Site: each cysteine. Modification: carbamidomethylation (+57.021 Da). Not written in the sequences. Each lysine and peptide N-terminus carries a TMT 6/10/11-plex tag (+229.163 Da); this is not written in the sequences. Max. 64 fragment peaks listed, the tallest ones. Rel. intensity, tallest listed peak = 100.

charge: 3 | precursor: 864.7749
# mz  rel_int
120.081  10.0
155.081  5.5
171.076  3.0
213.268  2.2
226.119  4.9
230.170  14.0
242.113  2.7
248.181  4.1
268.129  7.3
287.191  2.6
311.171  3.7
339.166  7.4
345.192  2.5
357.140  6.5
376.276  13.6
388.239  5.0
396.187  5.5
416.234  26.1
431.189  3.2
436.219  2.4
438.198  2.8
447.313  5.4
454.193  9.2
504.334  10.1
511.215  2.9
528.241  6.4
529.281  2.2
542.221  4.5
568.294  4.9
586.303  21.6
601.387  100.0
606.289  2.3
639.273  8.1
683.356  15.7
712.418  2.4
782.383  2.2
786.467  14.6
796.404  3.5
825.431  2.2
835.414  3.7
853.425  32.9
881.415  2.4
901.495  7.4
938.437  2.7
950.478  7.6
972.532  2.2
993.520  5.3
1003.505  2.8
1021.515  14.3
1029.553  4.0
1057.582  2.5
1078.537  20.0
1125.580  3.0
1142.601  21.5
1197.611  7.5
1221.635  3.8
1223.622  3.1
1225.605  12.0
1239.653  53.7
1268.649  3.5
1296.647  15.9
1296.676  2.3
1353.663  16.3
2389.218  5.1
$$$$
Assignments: 376.276 y1, 447.313 y2, 504.334 y3, 601.387 y4, 786.467 y6, 901.495 y7, 972.532 y8, 1029.553 y9, 1142.601 y10, 1239.653 y11, 1296.676 y12, 287.191 b1, 416.234 b2, 529.281 b3, 586.303 b4, 683.356 b5, 796.404 b6, 853.425 b7, 950.478 b8, 1021.515 b9, 1078.537 b10, 1225.605 b11, 1296.647 b12, 1353.663 b13, 712.418 y5-NH3, 1125.580 y10-NH3, 1221.635 y11-H2O, 568.294 b4-H2O, 835.414 b7-H2O, 1003.505 b9-H2O, 388.239 a2, 825.431 a7, 993.520 a9, 1197.611 a11, 1268.649 a12, 155.081 int. GP, 171.076 int. P[+15.9949]G, 226.119 int. QP, 242.113 int. P[+15.9949]GA, 268.129 int. P[+15.9949]GP, 339.166 int. P[+15.9949]GPA, 357.140 int. P[+15.9949]GAD, 396.187 int. P[+15.9949]GPAG, 436.219 int. PP[+15.9949]GPA, 438.198 int. P[+15.9949]GPP[+15.9949]G, 454.193 int. PP[+15.9949]GAD, 511.215 int. PP[+15.9949]GADG, 542.221 int. P[+15.9949]GADGQ, 120.081 F immonium, 230.170 intact tag
Ranked matches:
* GEP[+15.9949]GPP[+15.9949]GPAGFAGPP[+15.9949]GADGQPGAK, probability 90%
Molecular formula: C108[13C]8H176N28[15N]2O37 | Calculated mass: 2591.3022 Da | Intensity explained: 92% | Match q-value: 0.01 | Taxon: Homo sapiens

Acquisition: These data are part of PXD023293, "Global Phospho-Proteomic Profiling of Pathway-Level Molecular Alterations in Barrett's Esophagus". Derived from Homo sapiens. The protease here was trypsin. Acquisition instrument: Q Exactive HF-X. Where isotope peaks gave a fragment's charge, it was converted to its singly charged m/z.